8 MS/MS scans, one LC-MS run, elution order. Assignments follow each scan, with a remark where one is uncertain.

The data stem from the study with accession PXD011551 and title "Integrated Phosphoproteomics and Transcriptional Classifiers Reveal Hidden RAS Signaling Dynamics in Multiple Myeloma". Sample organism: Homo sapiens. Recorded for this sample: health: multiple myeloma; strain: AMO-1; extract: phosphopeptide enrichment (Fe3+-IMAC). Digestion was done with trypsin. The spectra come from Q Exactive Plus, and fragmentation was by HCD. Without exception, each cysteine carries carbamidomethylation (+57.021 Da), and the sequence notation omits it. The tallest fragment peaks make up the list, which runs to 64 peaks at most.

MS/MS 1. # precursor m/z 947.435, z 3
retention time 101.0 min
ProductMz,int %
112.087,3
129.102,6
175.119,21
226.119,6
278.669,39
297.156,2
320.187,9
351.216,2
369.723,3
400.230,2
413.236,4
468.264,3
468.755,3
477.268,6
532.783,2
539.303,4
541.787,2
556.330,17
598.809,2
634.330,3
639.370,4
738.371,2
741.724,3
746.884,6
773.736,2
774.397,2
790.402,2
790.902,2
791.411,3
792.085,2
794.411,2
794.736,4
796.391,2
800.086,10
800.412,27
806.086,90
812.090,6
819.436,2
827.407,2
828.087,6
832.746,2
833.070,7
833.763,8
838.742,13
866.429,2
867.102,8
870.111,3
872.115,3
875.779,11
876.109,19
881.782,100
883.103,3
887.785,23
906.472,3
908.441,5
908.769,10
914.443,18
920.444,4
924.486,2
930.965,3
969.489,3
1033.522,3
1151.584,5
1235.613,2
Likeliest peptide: SGT(+79.97)PPRQGSITSPQANEQSVT(+79.97)PQRR with an M+1 precursor
Confidence in the match: likely, 65%
Competing matches: S(+79.97)GTPPRQGSITSPQANEQSVT(+79.97)PQRR with an M+1 precursor, long shot, 30%
The peaks do not settle the modification site.
Annotation (top candidate): 175.12 (y1+), 556.33 (y4+), 278.67 (y4++), 838.74 (y22+++), 539.30 (y4-NH3+), 639.37 (y5-H3PO4+), 320.19 (y5-H3PO4++), 369.72 (y6-H3PO4++), 413.24 (y7-H3PO4++), 477.27 (y8-H3PO4++), 541.79 (y9-H3PO4++), 598.81 (y10-H3PO4++), 634.33 (y11-H3PO4++), 746.88 (y13-H3PO4++), 790.40 (y14-H3PO4++), 969.49 (y18-H3PO4++), 1033.52 (y19-H3PO4++), 532.78 (b11-H3PO4++), 1151.58 (b12-H3PO4+), 914.44 (prec-H3PO4+++), 297.16 (internal PQA), 351.22 (internal PPR), 112.09 (Imm-R-NH3), 790.90 (y14-H3PO4++ isotope), 791.41 (y14-H3PO4++ 2nd isotope)

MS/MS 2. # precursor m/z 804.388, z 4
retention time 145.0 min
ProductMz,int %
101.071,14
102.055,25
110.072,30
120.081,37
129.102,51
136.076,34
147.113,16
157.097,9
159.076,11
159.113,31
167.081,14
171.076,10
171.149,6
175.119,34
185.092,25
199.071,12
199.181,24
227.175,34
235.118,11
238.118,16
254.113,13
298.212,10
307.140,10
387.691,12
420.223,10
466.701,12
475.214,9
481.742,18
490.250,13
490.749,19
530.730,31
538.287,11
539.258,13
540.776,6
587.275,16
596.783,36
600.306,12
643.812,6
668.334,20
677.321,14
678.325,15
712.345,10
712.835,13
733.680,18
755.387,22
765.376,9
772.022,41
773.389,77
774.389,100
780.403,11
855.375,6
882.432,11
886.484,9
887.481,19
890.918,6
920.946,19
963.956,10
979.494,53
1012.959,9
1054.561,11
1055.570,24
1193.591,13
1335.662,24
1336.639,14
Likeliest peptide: S(+79.97)VSTRSPHQLLSPSSFSPSATPSQKYNSR with an M+1 precursor
Confidence in the match: toss-up, 40%
Competing matches: SVSTRS(+79.97)PHQLLSPSSFSPSATPSQKYNSR with an M+1 precursor, long shot, 30%; SVS(+79.97)TRSPHQLLSPSSFSPSATPSQKYNSR with an M+1 precursor, long shot, 10%; SVST(+79.97)RSPHQLLSPSSFSPSATPSQKYNSR with an M+1 precursor, long shot, 5%
The peaks do not settle the modification site.
Annotation (top candidate): 175.12 (y1+), 539.26 (y4+), 882.43 (y7+), 979.49 (y8+), 490.25 (y8++), 540.78 (y9++), 1335.66 (y12+), 668.33 (y12++), 920.95 (y17++), 466.70 (b8++), 530.73 (b9++), 587.28 (b10++), 643.81 (b11++), 600.31 (b6-H3PO4+), 481.74 (b9-H3PO4++), 538.29 (b10-H3PO4++), 678.33 (b12-H2O++), 420.22 (internal QKY), 101.07 (Imm-Q), 110.07 (Imm-H), 120.08 (Imm-F), 136.08 (Imm-Y), 490.75 (y8++ isotope)

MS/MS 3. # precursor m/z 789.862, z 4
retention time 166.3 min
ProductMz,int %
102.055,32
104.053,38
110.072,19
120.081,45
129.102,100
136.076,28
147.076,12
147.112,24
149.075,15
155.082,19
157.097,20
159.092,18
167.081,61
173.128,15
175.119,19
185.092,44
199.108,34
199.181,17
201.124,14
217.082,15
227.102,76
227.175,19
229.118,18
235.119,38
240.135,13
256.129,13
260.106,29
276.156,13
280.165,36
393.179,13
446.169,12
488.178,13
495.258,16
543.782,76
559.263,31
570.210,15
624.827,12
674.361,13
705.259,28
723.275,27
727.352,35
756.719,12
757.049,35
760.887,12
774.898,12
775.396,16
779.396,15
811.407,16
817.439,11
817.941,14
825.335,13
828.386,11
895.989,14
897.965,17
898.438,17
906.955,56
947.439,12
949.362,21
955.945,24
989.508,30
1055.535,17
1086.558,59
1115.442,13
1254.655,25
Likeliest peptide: MQN(+0.98)GFGSPEPSLPGTPHS(+79.97)PAPPSGGTWKEK
Confidence in the match: very likely, 90%
Residues whose order the peaks leave open: M1-Q2, N3-S7, P8-E9, P10-L12, P13-T15, P16-S18, P19-A20, P22-K28
Annotation: 147.11 (y1+), 276.16 (y2+), 989.51 (y9+), 495.26 (y9++), 1086.56 (y10+), 543.78 (y10++), 1254.66 (y12+), 828.39 (y15++), 955.95 (y18++), 260.11 (b2+), 723.28 (b7+), 949.36 (b9+), 129.10 (y1-H2O+), 674.36 (y5-NH3+), 779.40 (y15-H3PO4++), 906.96 (y18-H3PO4++), 947.44 (y18-NH3++), 1055.54 (y21-H3PO4++), 705.26 (b7-H2O+), 1115.44 (b11-H2O+), 256.13 (internal PGT), 570.21 (internal PHS(+79.97)PA), 102.06 (Imm-E), 104.05 (Imm-M), 110.07 (Imm-H), 120.08 (Imm-F), 159.09 (Imm-W)

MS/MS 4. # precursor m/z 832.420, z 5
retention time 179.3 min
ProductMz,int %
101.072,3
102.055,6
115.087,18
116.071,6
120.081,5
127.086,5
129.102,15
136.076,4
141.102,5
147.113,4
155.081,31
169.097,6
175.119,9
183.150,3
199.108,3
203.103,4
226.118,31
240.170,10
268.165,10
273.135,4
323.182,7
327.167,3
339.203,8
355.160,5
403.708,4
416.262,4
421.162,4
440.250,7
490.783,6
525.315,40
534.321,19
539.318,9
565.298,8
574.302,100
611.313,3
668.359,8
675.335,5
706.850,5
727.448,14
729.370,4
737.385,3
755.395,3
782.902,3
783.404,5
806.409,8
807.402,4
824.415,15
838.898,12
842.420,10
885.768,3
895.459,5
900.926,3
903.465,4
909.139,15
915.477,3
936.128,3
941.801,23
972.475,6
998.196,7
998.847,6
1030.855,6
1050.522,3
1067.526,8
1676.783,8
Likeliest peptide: TPIQVESSPQPGLPAGEQLEGLKHAQDSDPRS(+79.97)PTLGIAR with an M+1 precursor
Confidence in the match: very likely, 85%
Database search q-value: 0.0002
Residues whose order the peaks leave open: T1-P2, I3-Q4, P9-Q10, P11-L13, P14-A15, G16-K23, H24-D27, S28-D29, P30-S32, P33-L35, G36-A38
Annotation: 175.12 (y1+), 416.26 (y4+), 727.45 (y7+), 574.30 (y10++), 675.34 (y12++), 900.93 (y16++), 885.77 (y24+++), 941.80 (y26+++), 1030.86 (y29+++), 199.11 (b2+), 440.25 (b4+), 539.32 (b5+), 668.36 (b6+), 755.40 (b7+), 842.42 (b8+), 1067.53 (b10+), 525.32 (y10-H3PO4++), 565.30 (y10-H2O++), 783.40 (y15-H3PO4++), 737.39 (b7-H2O+), 824.42 (b8-H2O+), 1050.52 (b10-NH3+), 127.09 (internal PG-CO), 141.10 (internal PA-CO), 155.08 (internal PG), 169.10 (internal PA), 226.12 (internal PQ), 268.17 (internal PGL), 339.20 (internal PIQ), 355.16 (internal PAGE), 421.16 (internal PRS(+79.97)), 101.07 (Imm-Q), 102.06 (Imm-E)

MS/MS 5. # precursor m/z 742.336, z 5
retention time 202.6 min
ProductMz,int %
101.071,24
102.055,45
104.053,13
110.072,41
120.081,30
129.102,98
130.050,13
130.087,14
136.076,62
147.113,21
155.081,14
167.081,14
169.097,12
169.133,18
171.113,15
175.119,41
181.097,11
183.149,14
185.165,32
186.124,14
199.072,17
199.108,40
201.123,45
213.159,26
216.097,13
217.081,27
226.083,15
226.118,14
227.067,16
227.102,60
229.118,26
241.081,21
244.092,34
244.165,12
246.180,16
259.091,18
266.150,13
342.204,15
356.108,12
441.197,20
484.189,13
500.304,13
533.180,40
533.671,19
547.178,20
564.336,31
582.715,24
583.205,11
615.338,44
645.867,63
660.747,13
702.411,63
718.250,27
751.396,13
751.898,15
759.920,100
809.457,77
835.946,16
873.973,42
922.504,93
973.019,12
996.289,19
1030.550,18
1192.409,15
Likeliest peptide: KGS(+79.97)DDDGGDS(+79.97)PVQDIDTPEVDLYQLQVNTLRR with an M+2 precursor
Confidence in the match: near certain, 98%
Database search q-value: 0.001
Residues whose order the peaks leave open: K1-G2, S3-I15, L25-R31
Annotation: 175.12 (y1+), 500.30 (y8++), 564.34 (y9++), 645.87 (y10++), 702.41 (y11++), 759.92 (y12++), 809.46 (y13++), 873.97 (y14++), 922.50 (y15++), 615.34 (y15+++), 973.02 (y16++), 1030.55 (y17++), 186.12 (b2+), 169.10 (b2-NH3+), 996.29 (b10-H3PO4+), 547.18 (b11-H3PO4++), 1192.41 (b12-H3PO4+), 660.75 (b13-H3PO4++), 718.25 (b14-H3PO4++), 171.11 (internal TP-CO), 181.10 (internal TP-H2O), 199.07 (internal DT-H2O), 199.11 (internal TP), 201.12 (internal DI-CO), 216.10 (internal NT), 217.08 (internal DT), 227.10 (internal PE), 229.12 (internal DI), 244.09 (internal QD), 441.20 (internal PEVD), 101.07 (Imm-Q), 102.06 (Imm-E), 136.08 (Imm-Y)

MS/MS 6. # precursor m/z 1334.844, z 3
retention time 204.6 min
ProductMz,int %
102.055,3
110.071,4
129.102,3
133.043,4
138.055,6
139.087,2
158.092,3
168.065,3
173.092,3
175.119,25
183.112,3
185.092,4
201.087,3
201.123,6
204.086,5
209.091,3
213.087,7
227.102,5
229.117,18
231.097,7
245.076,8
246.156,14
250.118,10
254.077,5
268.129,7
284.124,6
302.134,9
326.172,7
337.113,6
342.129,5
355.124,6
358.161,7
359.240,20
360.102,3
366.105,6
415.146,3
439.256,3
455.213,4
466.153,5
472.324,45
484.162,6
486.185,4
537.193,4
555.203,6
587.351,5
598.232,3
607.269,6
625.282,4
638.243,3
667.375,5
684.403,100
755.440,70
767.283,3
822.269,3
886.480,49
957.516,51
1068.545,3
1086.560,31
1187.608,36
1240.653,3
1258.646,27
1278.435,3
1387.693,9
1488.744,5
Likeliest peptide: IDEPST(+79.97)PYHSMMGDDEDACS(+79.97)DTEATEAMAPDILAR with an M+1 precursor
Confidence in the match: long shot, 25%
Competing matches: IDEPS(+79.97)TPYHSMMGDDEDACS(+79.97)DTEATEAMAPDILAR with an M+1 precursor, long shot, 20%; IDEPST(+79.97)PYHS(+79.97)MMGDDEDACSDTEATEAMAPDILAR with an M+1 precursor, long shot, 15%; IDEPS(+79.97)TPYHS(+79.97)MMGDDEDACSDTEATEAMAPDILAR with an M+1 precursor, long shot, 10%
The peaks do not settle the modification site.
Annotation (top candidate): 175.12 (y1+), 246.16 (y2+), 359.24 (y3+), 472.32 (y4+), 587.35 (y5+), 684.40 (y6+), 755.44 (y7+), 886.48 (y8+), 957.52 (y9+), 1086.56 (y10+), 1187.61 (y11+), 1258.65 (y12+), 1387.69 (y13+), 1488.74 (y14+), 229.12 (b2+), 358.16 (b3+), 455.21 (b4+), 158.09 (y1-NH3+), 667.38 (y6-NH3+), 1068.55 (y10-H2O+), 625.28 (b6-H3PO4+), 201.12 (a2+), 173.09 (internal AT), 185.09 (internal PS), 201.09 (internal EA), 209.09 (internal EP-H2O), 213.09 (internal PD), 227.10 (internal EP), 231.10 (internal TE), 245.08 (internal DE), 284.12 (internal APD), 302.13 (internal TEA), 326.17 (internal PDI), 342.13 (internal DEP), 360.10 (internal DDE), 366.11 (internal PST(+79.97)), 439.26 (internal PDIL), 102.06 (Imm-E), 110.07 (Imm-H), 133.04 (Imm-C(cam))

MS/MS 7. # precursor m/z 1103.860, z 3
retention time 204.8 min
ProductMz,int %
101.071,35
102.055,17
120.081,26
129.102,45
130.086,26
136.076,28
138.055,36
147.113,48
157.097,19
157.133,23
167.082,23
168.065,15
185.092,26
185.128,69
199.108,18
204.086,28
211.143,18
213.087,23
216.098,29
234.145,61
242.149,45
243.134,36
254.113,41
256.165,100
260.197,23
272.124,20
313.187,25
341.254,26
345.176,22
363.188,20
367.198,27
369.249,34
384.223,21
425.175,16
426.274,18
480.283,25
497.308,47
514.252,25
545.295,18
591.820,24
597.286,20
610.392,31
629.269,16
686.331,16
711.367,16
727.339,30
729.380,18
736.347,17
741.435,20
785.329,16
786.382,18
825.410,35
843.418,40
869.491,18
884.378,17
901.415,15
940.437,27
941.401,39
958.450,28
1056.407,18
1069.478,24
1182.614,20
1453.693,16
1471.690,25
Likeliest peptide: LAALQLMQQNASQLETPSSLEN(+0.98)GGPSS(+79.97)LESK
Confidence in the match: very likely, 90%
Residues whose order the peaks leave open: L1-A2, Q9-N22, G24-L28
Annotation: 147.11 (y1+), 234.15 (y2+), 363.19 (y3+), 884.38 (y8+), 941.40 (y9+), 185.13 (b2+), 256.17 (b3+), 369.25 (b4+), 497.31 (b5+), 610.39 (b6+), 741.44 (b7+), 869.49 (b8+), 129.10 (y1-H2O+), 130.09 (y1-NH3+), 345.18 (y3-H2O+), 545.30 (y5-H3PO4+), 729.38 (y7-H3PO4+), 843.42 (y9-H3PO4+), 958.45 (y10-H3PO4+), 1471.69 (y15-H3PO4+), 736.35 (y15-H3PO4++), 480.28 (b5-NH3+), 157.13 (a2+), 341.25 (a4+), 157.10 (internal PS-CO), 167.08 (internal PS-H2O), 185.09 (internal PS), 199.11 (internal TP), 216.10 (internal SQ), 242.15 (internal LQ), 243.13 (internal LE), 254.11 (internal PSS-H2O), 272.12 (internal PSS), 313.19 (internal ALQ), 384.22 (internal AALQ), 426.27 (internal ALQL), 514.25 (internal PSSLE), 101.07 (Imm-Q), 102.06 (Imm-E)

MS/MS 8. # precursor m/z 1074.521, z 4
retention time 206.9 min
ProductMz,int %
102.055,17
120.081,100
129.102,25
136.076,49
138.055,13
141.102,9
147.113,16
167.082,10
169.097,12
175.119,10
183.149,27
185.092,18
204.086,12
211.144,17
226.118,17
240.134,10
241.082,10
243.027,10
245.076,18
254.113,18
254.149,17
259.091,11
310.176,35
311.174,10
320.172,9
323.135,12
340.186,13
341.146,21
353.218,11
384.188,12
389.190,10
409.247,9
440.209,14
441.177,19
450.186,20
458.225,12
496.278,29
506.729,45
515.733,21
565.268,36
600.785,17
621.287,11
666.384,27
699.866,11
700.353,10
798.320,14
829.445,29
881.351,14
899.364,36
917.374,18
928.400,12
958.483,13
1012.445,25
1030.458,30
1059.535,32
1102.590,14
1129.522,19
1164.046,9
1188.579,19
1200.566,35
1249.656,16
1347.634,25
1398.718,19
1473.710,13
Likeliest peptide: RYS(+79.97)DLTTLVAFPSSSVYPTKDEENNPLETEYGLSVYK with an M+2 precursor
Confidence in the match: toss-up, 40%
Competing matches: RYS(+79.97)DLTTLVAFPSSSVYPTKDEENN(+0.98)PLETEYGLSVYK with an M+1 precursor, long shot, 25%; RYS(+79.97)DLTTLVAFPSSSVYPTKDEEN(+0.98)NPLETEYGLSVYK with an M+1 precursor, long shot, 20%
A deamidated peptide is hard to tell from a heavier isotope of the unmodified one.
Annotation (top candidate): 147.11 (y1+), 310.18 (y2+), 409.25 (y3+), 496.28 (y4+), 666.38 (y6+), 829.45 (y7+), 958.48 (y8+), 1059.54 (y9+), 1188.58 (y10+), 1398.72 (y12+), 699.87 (y12++), 1473.71 (y26++), 320.17 (b2+), 917.37 (b7+), 1030.46 (b8+), 515.73 (b8++), 1129.52 (b9+), 565.27 (b9++), 1200.57 (b10+), 600.79 (b10++), 1347.63 (b11+), 129.10 (y1-H2O+), 389.19 (b3-H3PO4+), 798.32 (b6-H2O+), 899.36 (b7-H2O+), 450.19 (b7-H2O++), 1012.45 (b8-H2O+), 506.73 (b8-H2O++), 1102.59 (b10-H3PO4+), 1249.66 (b11-H3PO4+), 167.08 (internal PS-H2O), 183.15 (internal PL-CO), 185.09 (internal PS), 211.14 (internal PL), 241.08 (internal EE-H2O), 245.08 (internal DE), 259.09 (internal EE), 340.19 (internal PLE), 458.23 (internal PSSSV), 621.29 (internal PSSSVY), 102.06 (Imm-E), 120.08 (Imm-F), 136.08 (Imm-Y)